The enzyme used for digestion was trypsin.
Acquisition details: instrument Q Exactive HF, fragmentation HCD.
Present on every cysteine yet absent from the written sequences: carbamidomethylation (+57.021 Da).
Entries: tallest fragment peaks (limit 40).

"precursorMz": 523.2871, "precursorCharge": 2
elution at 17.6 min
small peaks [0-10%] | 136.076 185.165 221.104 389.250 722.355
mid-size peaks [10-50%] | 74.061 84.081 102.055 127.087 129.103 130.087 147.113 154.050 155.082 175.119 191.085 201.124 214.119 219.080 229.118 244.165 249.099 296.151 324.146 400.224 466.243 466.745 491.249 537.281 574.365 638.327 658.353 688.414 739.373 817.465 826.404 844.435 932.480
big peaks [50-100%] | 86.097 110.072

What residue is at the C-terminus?
Arginine (R)

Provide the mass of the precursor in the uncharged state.
The calculation (m/z − 1.00728) × 2 returns 1044.560 Da.

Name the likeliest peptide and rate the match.
1) IDENGKITR, probability 0.99

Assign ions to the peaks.
mz,ion
74.06,imm. T
84.08,imm. K-NH3
86.10,imm. L/I
102.06,imm. E
175.12,y1+
201.12,a2+
229.12,b2+
389.25,y3+
400.22,y7-H2O++
466.75,y8++
574.37,y5+
688.41,y6+
817.47,y7+
932.48,y8+

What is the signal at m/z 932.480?
The identity of the m/z 932.480 peak is y8+: the last 8 residues (DENGKITR), charge 1+.

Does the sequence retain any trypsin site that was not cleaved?
1, after K6.

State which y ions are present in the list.
y1, y3, y5, y6, y7 and y8.

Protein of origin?
Ubiquitin-like protein 1-ribosomal protein eS31 fusion protein (rps-27A, P37165, Caenorhabditis elegans), residues 102 to 110.